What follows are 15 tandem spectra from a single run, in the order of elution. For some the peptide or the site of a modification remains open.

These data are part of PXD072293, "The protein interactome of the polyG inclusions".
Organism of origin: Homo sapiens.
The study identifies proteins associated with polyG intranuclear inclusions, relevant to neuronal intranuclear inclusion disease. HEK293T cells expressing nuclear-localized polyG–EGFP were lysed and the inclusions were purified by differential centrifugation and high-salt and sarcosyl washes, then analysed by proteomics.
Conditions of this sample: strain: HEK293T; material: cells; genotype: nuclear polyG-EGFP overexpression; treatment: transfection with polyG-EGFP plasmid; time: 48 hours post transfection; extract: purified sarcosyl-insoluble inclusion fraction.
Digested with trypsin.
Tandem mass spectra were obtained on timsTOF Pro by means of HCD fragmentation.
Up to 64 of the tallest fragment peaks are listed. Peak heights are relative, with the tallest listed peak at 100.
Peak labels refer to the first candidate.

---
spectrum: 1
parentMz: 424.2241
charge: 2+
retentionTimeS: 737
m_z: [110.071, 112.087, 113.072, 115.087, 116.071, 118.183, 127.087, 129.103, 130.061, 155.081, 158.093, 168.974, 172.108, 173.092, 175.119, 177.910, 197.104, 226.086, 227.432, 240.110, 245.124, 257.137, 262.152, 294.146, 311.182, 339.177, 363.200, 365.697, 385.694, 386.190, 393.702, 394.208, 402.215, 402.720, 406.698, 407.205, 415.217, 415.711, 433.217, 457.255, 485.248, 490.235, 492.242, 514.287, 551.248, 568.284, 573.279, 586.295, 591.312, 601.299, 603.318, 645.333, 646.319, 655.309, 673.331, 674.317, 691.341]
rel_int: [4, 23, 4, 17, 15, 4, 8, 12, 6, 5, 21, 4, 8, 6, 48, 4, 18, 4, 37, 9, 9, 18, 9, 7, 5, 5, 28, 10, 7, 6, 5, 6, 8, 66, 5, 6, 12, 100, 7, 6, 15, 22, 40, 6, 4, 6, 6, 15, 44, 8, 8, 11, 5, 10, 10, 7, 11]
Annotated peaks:
- 175.119: y1 +R
- 262.152: y2 +S
- 363.200: y3 +T
- 492.242: y4 +E
- 591.312: y5 +V
- 257.137: b2 +[Carbamyl]-GR
- 485.248: b4 +VE
- 586.295: b5 +T
- 673.331: b6 +S
- 158.093: y1-NH3
- 245.124: y2-NH3
- 365.697: y6-NH3++
- 240.110: b2-NH3
- 339.177: b3-NH3
- 568.284: b5-H2O
- 457.255: a4
- 645.333: a6
- 415.217: prec-H2O++
- 415.711: prec-NH3++
- 112.087: immonium R-NH3
Shortlist:
- [Carbamyl]-GRVETSR (prob. 0.90)
Chemical formula: C32H58N14O13 | Precursor mass error: +3.4 ppm | Explained intensity: 54% | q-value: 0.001 | Observed mass: 846.434 Da

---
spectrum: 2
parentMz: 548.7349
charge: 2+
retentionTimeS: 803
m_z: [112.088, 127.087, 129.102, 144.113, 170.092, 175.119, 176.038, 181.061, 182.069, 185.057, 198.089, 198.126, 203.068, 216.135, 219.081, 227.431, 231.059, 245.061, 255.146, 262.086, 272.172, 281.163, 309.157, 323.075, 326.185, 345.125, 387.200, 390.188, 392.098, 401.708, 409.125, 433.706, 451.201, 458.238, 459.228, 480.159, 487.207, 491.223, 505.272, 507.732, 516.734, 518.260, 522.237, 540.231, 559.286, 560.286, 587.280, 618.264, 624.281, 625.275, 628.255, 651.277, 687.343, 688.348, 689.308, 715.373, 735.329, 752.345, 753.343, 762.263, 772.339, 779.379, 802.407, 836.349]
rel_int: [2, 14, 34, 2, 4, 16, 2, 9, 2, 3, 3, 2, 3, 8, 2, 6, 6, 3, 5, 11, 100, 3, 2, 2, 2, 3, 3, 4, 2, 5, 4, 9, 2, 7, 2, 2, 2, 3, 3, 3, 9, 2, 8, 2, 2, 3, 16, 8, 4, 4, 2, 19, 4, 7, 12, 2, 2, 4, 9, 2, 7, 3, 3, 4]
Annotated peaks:
- 175.119: y1 +R
- 451.201: y3 +M[Oxidation]E
- 522.237: y4 +A
- 651.277: y5 +E
- 779.379: y6 +K
- 390.188: y6++
- 433.706: y7++ +S
- 491.223: y8++ +D
- 231.059: b2 +DD
- 387.200: y3-CH4SO
- 458.238: y4-CH4SO
- 587.280: y5-CH4SO
- 715.373: y6-CH4SO
- 802.407: y7-CH4SO
- 401.708: y7-CH4SO++
- 628.255: b6-H2O
- 203.068: a2
- 516.734: prec-CH4SO++
- 112.088: immonium R-NH3
Shortlist:
- DDSKEAM[Oxidation]ER (prob. 0.99)
Chemical formula: C41H69N13O20S | Precursor mass error: +4.6 ppm | Explained intensity: 28% | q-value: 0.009 | Observed mass: 1095.455 Da

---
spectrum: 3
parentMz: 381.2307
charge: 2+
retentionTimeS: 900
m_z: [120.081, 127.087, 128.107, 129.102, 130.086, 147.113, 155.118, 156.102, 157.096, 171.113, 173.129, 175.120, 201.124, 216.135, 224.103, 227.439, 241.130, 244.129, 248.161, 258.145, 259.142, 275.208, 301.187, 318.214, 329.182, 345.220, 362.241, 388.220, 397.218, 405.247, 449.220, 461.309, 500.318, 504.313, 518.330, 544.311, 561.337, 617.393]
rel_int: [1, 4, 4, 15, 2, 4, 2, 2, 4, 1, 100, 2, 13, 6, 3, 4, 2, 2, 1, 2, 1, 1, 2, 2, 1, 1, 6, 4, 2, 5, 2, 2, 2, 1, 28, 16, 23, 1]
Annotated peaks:
- 147.113: y1 +K
- 318.214: y2 +K[Carbamyl]
- 405.247: y3 +S
- 504.313: y4 +V
- 561.337: y5 +G
- 201.124: b2 +TV
- 258.145: b3 +G
- 129.102: y1-H2O
- 130.086: y1-NH3
- 301.187: y2-NH3
- 388.220: y3-NH3
- 544.311: y5-NH3
- 173.129: a2
- 157.096: int VG
- 241.130: int SK[Carbamyl]-H2O
- 244.129: int GVS
- 259.142: int SK[Carbamyl]
Shortlist:
- TVGVSK[Carbamyl]K (prob. 0.90)
Chemical formula: C32H60N10O11 | Precursor mass error: +3.3 ppm | Explained intensity: 72% | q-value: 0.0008 | Observed mass: 760.447 Da

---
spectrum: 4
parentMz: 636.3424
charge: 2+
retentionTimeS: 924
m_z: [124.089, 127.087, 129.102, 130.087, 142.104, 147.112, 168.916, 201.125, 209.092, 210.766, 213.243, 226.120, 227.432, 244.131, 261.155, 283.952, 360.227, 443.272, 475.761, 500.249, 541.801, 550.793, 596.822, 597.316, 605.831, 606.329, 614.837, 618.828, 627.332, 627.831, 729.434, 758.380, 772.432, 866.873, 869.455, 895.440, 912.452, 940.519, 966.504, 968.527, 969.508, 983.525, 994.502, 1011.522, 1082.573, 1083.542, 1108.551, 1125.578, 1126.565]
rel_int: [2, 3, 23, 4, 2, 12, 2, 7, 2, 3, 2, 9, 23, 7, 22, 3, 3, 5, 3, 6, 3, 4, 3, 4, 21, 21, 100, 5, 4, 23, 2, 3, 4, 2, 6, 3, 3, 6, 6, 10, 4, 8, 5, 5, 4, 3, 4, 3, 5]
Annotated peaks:
- 147.112: y1 +K
- 261.155: y2 +N
- 360.227: y3 +V
- 772.432: y7
- 500.249: b4
- 912.452: b8
- 1011.522: b9 +V
- 1125.578: b10 +N
- 129.102: y1-H2O
- 130.087: y1-NH3
- 244.131: y2-NH3
- 895.440: b8-NH3
- 994.502: b9-NH3
- 1108.551: b10-NH3
- 201.125: a2
- 983.525: a9
- 627.332: prec-H2O++
- 627.831: prec-NH3++
Shortlist:
- EVDRPGSK[Carbamyl]VNK (prob. 0.40)
Observed mass: 1270.670 Da

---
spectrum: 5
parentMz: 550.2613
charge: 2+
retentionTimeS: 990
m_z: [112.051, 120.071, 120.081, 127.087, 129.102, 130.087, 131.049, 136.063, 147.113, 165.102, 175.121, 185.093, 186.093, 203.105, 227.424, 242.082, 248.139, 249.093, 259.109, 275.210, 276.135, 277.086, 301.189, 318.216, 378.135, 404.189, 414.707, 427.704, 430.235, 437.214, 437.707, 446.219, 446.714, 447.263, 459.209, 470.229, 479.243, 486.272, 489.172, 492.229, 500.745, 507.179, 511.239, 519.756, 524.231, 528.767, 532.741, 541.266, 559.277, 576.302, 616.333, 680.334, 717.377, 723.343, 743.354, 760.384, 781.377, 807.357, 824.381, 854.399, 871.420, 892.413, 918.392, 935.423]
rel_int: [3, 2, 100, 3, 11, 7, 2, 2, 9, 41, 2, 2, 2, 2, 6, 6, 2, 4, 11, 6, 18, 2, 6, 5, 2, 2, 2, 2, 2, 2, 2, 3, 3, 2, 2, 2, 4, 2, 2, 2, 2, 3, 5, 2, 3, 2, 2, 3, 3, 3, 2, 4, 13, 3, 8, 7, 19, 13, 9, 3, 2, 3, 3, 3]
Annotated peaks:
- 147.113: y1 +K
- 318.216: y2 +K[Carbamyl]
- 447.263: y3 +E
- 576.302: y4 +E
- 723.343: y5 +M[Oxidation]
- 824.381: y6 +T
- 276.135: b2 +FQ
- 524.231: b4 +TM[Oxidation]
- 129.102: y1-H2O
- 130.087: y1-NH3
- 301.189: y2-NH3
- 430.235: y3-NH3
- 559.277: y4-NH3
- 760.384: y6-CH4SO
- 807.357: y6-NH3
- 404.189: y6-NH3++
- 935.423: y7-NH3
- 259.109: b2-NH3
- 248.139: a2
- 541.266: prec-H2O++
- 249.093: int TM[Oxidation]
- 277.086: int M[Oxidation]E
- 378.135: int TM[Oxidation]E
- 507.179: int TM[Oxidation]EE
- 120.081: immonium F
Shortlist:
- FQTM[Oxidation]EEK[Carbamyl]K (prob. 0.90)
Chemical formula: C46H74N12O17S | Precursor mass error: +5.9 ppm | Explained intensity: 57% | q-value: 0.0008 | Observed mass: 1098.508 Da

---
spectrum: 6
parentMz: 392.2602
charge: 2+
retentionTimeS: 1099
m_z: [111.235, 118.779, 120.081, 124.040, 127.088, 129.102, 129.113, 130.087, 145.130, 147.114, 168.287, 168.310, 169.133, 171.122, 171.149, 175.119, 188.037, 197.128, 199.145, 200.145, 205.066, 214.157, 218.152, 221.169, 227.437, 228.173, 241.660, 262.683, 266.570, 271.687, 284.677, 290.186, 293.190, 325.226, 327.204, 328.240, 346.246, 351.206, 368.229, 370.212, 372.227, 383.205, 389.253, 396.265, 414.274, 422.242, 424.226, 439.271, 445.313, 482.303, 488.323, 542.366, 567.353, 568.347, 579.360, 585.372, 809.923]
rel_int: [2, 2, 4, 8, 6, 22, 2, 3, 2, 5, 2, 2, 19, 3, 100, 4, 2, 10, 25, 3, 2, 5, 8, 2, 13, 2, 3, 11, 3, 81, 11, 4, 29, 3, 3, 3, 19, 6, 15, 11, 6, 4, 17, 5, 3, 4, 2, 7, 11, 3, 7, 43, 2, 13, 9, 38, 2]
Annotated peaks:
- 147.114: y1 +K
- 218.152: y2 +A
- 389.253: y3 +K[Carbamyl]
- 488.323: y4 +V
- 585.372: y5 +P
- 293.190: y5++
- 199.145: b2 +VV
- 129.102: y1-H2O
- 130.087: y1-NH3
- 372.227: y3-NH3
- 568.347: y5-NH3
- 284.677: y5-NH3++
- 171.149: a2
- 169.133: int VP-CO
- 197.128: int VP
- 368.229: int PVK[Carbamyl]
- 439.271: int PVK[Carbamyl]A
Shortlist:
- VVPVK[Carbamyl]AK (prob. 0.90)
Chemical formula: C36H66N10O9 | Precursor mass error: +5.6 ppm | Explained intensity: 53% | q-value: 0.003 | Observed mass: 782.506 Da

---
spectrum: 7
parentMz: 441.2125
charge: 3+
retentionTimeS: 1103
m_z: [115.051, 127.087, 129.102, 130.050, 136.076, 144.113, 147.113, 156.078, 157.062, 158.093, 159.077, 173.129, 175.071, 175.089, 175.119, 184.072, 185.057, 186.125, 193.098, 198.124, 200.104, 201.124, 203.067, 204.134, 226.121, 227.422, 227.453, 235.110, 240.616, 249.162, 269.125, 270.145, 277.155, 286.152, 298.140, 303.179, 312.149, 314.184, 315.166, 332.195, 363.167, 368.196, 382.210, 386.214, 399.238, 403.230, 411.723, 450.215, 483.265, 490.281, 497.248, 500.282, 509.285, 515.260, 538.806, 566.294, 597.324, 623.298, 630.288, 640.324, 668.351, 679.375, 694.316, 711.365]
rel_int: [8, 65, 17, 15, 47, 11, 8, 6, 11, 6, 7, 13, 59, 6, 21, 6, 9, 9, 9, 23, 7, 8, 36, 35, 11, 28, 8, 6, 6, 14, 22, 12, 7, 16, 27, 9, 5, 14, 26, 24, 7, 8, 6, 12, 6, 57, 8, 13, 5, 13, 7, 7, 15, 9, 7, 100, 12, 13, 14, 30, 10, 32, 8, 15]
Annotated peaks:
- 175.119: y1 +R
- 303.179: y2 +Q
- 450.215: y3 +M[Oxidation]
- 286.152: b2 +K[Carbamyl]N
- 399.238: b3 +L
- 500.282: b4 +T
- 158.093: y1-NH3
- 386.214: y3-CH4SO
- 515.260: y4-CH4SO
- 630.288: y5-CH4SO
- 269.125: b2-NH3
- 382.210: b3-NH3
- 483.265: b4-NH3
- 144.113: a1
Shortlist:
- K[Carbamyl]NLTQDEM[Oxidation]QR (prob. 0.40)
Observed mass: 1320.616 Da

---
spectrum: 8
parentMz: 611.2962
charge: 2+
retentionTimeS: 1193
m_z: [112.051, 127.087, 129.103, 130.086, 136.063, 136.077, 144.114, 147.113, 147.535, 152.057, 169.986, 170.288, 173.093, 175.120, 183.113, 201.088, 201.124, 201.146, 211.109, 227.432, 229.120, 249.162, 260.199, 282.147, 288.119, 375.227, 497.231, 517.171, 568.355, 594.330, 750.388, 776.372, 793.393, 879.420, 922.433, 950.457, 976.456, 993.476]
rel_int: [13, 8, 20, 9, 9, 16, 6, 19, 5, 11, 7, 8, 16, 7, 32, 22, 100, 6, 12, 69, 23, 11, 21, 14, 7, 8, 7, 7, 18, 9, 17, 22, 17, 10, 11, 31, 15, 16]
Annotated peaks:
- 147.113: y1 +K
- 260.199: y2 +I
- 375.227: y3 +D
- 793.393: y6 +SC[Carbamidomethyl]K[Carbamyl]
- 922.433: y7 +E
- 993.476: y8 +A
- 229.120: b2 +EV
- 129.103: y1-H2O
- 130.086: y1-NH3
- 776.372: y6-NH3
- 976.456: y8-NH3
- 211.109: b2-H2O
- 282.147: b3-H2O
- 201.124: a2
- 173.093: int AE-CO
- 201.088: int AE
- 288.119: int AES
Shortlist:
- EVAESC[Carbamidomethyl]K[Carbamyl]DIK (prob. 0.90)
Chemical formula: C49H84N14O20S | Precursor mass error: +5.8 ppm | Explained intensity: 53% | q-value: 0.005 | Observed mass: 1220.578 Da

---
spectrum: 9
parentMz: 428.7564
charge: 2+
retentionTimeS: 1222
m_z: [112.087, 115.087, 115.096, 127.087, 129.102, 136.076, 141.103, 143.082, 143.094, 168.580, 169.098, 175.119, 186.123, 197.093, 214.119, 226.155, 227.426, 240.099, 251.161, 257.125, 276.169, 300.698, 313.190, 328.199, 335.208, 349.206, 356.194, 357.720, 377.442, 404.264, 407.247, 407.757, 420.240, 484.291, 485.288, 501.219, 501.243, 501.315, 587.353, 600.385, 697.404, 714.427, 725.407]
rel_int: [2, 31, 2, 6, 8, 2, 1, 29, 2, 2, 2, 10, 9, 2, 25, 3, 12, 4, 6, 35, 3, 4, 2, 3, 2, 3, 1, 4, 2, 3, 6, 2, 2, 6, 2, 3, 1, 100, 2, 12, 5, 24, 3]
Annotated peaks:
- 175.119: y1 +R
- 276.169: y2 +T
- 404.264: y3 +K
- 501.315: y4 +P
- 251.161: y4++
- 600.385: y5 +V
- 300.698: y5++
- 714.427: y6 +N
- 357.720: y6++
- 143.082: b1 +[Carbamyl]-V
- 257.125: b2 +N
- 356.194: b3 +V
- 484.291: y4-NH3
- 697.404: y6-NH3
- 349.206: y6-NH3++
- 240.099: b2-NH3
- 115.087: a1
- 328.199: a3
- 420.240: prec-NH3++
- 186.123: int NV-CO
- 214.119: int NV
- 226.155: int PK
- 112.087: immonium R-NH3
Shortlist:
- [Carbamyl]-VNVPKTR (prob. 0.75)
Observed mass: 855.498 Da

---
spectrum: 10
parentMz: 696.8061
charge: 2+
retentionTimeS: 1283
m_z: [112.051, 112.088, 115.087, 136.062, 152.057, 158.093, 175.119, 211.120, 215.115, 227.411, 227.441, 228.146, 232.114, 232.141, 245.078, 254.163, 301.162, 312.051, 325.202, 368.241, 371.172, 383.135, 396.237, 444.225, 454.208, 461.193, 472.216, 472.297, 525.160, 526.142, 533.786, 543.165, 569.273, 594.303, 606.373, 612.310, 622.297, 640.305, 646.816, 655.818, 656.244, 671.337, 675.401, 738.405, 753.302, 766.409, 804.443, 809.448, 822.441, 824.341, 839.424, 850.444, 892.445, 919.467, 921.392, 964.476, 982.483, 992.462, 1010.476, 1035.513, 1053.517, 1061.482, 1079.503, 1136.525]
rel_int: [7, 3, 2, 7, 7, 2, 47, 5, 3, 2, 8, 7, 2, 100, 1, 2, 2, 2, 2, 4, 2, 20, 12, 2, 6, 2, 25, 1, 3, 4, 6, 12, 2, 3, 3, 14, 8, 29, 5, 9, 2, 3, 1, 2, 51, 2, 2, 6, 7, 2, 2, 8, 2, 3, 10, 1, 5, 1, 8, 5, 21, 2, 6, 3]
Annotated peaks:
- 175.119: y1 +R
- 232.141: y2 +G
- 383.135: y3 +C[Trioxidation]
- 543.165: y4 +C[Carbamidomethyl]
- 656.244: y5 +L
- 753.302: y6 +P
- 824.341: y7 +A
- 921.392: y8 +P
- 245.078: b2 +ED
- 472.216: b4 +AR
- 569.273: b5 +P
- 640.305: b6 +A
- 850.444: b8 +PL
- 1010.476: b9 +C[Carbamidomethyl]
- 158.093: y1-NH3
- 215.115: y2-NH3
- 526.142: y4-NH3
- 454.208: b4-H2O
- 622.297: b6-H2O
- 992.462: b9-H2O
- 444.225: a4
- 612.310: a6
- 982.483: a9
- 228.146: int AR
- 254.163: int RP
- 325.202: int ARP
- 396.237: int ARPA
- 112.088: immonium R-NH3
Shortlist:
- EDARPAPLC[Carbamidomethyl]C[Trioxidation]GR (prob. 0.90)
Chemical formula: C53H89N19O21S2 | Precursor mass error: +3.9 ppm | Explained intensity: 72% | Observed mass: 1391.598 Da

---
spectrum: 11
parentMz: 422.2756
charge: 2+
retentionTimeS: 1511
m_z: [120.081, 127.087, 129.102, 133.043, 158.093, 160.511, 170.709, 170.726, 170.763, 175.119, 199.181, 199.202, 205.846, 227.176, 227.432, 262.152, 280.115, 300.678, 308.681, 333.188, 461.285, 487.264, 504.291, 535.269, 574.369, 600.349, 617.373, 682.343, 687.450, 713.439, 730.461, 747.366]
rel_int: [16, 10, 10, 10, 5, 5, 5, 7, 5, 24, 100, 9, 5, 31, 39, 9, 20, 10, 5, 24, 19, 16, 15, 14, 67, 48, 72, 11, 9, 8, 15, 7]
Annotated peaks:
- 175.119: y1 +R
- 262.152: y2 +S
- 333.188: y3 +A
- 504.291: y4 +K[Carbamyl]
- 617.373: y5 +L
- 730.461: y6 +I
- 227.176: b2 +II
- 158.093: y1-NH3
- 487.264: y4-NH3
- 600.349: y5-NH3
- 300.678: y5-NH3++
- 713.439: y6-NH3
- 199.181: a2
Shortlist:
- IILK[Carbamyl]ASR (prob. 0.90)
Chemical formula: C37H70N12O10 | Precursor mass error: +3.4 ppm | Explained intensity: 58% | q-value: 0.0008 | Observed mass: 842.537 Da

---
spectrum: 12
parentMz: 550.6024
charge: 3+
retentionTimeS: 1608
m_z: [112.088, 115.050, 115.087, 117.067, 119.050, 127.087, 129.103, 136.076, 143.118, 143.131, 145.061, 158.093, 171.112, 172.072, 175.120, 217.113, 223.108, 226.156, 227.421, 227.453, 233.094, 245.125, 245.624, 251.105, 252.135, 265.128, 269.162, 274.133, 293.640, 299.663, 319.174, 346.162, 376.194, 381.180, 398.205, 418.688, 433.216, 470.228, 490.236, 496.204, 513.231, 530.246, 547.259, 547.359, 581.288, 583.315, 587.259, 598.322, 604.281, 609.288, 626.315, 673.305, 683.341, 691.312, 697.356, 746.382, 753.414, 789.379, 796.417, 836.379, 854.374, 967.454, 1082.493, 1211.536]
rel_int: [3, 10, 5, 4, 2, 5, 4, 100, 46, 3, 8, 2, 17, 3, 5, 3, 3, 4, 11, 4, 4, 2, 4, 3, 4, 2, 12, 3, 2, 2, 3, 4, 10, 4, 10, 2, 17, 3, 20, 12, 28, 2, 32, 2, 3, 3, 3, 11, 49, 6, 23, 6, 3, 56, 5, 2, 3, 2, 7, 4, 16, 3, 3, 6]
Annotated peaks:
- 175.120: y1 +R
- 319.174: y3 +GS
- 376.194: y4 +G
- 433.216: y5 +G
- 217.113: y5++
- 490.236: y6 +G
- 245.624: y6++
- 547.259: y7 +G
- 274.133: y7++
- 604.281: y8 +G
- 691.312: y9 +S
- 346.162: y9++
- 854.374: y10 +Y
- 967.454: y11 +I
- 1082.493: y12 +D
- 1211.536: y13 +E
- 171.112: b2 +AV
- 683.341: b6
- 796.417: b7 +I
- 609.288: b12++
- 158.093: y1-NH3
- 245.125: y2-NH3
- 265.128: y7-H2O++
- 587.259: y8-NH3
- 293.640: y8-H2O++
- 673.305: y9-H2O
- 836.379: y10-H2O
- 418.688: y10-H2O++
- 143.118: a2
- 115.050: int GG
- 117.067: int SG-CO
- 145.061: int SG
- 172.072: int GGG
- 223.108: int YS-CO
- 233.094: int YS-H2O
- 251.105: int YS
- 269.162: int PK[Carbamyl]
- 398.205: int PK[Carbamyl]E
- 513.231: int PK[Carbamyl]ED
- 626.315: int PK[Carbamyl]EDI
- 789.379: int PK[Carbamyl]EDIY
- 112.088: immonium R-NH3
- 136.076: immonium Y
Shortlist:
- AVPK[Carbamyl]EDIYSGGGGGGSR (prob. 0.90)
Chemical formula: C68H108N22O26 | Precursor mass error: +2.9 ppm | Explained intensity: 85% | Observed mass: 1648.785 Da

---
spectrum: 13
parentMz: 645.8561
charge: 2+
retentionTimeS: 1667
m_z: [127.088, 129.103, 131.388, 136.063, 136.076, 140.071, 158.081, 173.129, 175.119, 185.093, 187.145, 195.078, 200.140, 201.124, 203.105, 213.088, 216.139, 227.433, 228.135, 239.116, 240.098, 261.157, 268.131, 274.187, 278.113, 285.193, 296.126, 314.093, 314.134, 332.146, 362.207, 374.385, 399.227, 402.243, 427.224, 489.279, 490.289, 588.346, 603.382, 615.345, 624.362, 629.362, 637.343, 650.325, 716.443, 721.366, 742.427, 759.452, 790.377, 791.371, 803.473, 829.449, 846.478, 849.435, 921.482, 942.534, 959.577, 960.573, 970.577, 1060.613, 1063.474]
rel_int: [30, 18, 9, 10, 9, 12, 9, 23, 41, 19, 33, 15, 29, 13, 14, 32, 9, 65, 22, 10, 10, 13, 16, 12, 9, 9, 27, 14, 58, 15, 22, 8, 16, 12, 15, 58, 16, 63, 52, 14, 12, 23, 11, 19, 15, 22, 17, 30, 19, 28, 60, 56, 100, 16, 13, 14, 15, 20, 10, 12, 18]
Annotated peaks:
- 175.119: y1 +R
- 274.187: y2 +V
- 402.243: y3 +Q
- 489.279: y4 +S
- 588.346: y5 +V
- 759.452: y6 +K[Carbamyl]
- 846.478: y7 +S
- 1060.613: y9 +TI
- 332.146: b3 +ETT
- 742.427: y6-NH3
- 829.449: y7-NH3
- 942.534: y8-NH3
- 213.088: b2-H2O
- 314.134: b3-H2O
- 427.224: b4-H2O
- 203.105: a2
- 637.343: prec-NH3++
- 173.129: int IS-CO
- 200.140: int QV-CO
- 201.124: int IS
- 228.135: int QV
Shortlist:
- ETTISK[Carbamyl]VSQVR (prob. 0.90)
Chemical formula: C53H95N17O20 | Precursor mass error: +2.9 ppm | Explained intensity: 46% | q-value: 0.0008 | Observed mass: 1289.698 Da

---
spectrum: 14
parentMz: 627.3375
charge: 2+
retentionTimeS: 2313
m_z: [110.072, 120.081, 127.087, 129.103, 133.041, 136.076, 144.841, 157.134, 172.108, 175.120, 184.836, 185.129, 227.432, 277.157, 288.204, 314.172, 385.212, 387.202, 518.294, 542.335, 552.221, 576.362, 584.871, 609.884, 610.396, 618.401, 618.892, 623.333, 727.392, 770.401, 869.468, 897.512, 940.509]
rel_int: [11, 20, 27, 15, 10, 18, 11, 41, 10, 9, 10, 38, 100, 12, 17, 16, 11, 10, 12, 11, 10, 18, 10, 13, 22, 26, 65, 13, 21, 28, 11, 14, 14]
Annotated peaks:
- 175.120: y1 +R
- 623.333: y5
- 770.401: y6 +F
- 869.468: y7 +V
- 940.509: y8 +A
- 185.129: b2 +AL
- 314.172: b3 +E
- 385.212: b4 +A
- 157.134: a2
- 120.081: immonium F
- 136.076: immonium Y
Shortlist:
- ALEAVFGK[Carbamyl]YGR (prob. 0.85)
Chemical formula: C57H88N16O16 | Precursor mass error: +3.2 ppm | Explained intensity: 33% | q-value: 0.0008 | Observed mass: 1252.660 Da

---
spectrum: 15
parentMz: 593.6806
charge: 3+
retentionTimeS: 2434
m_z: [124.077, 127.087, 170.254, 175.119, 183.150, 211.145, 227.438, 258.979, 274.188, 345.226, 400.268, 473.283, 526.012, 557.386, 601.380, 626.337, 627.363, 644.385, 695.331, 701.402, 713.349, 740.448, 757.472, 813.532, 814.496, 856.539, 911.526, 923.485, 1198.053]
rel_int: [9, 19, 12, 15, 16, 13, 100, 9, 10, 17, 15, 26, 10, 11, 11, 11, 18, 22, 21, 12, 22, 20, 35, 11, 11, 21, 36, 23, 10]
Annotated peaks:
- 175.119: y1 +R
- 274.188: y2 +V
- 345.226: y3 +A
- 473.283: y4 +Q
- 644.385: y5 +K[Carbamyl]
- 757.472: y6 +L
- 856.539: y7 +V
- 211.145: b2 +LP
- 713.349: b7
- 923.485: b9 +PL
- 627.363: y5-NH3
- 740.448: y6-NH3
- 695.331: b7-H2O
- 183.150: a2
Shortlist:
- LPEASQSPLVLK[Carbamyl]QAVR (prob. 0.90)
Chemical formula: C78H135N23O24 | Precursor mass error: +8.4 ppm | Explained intensity: 49% | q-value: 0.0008 | Observed mass: 1778.020 Da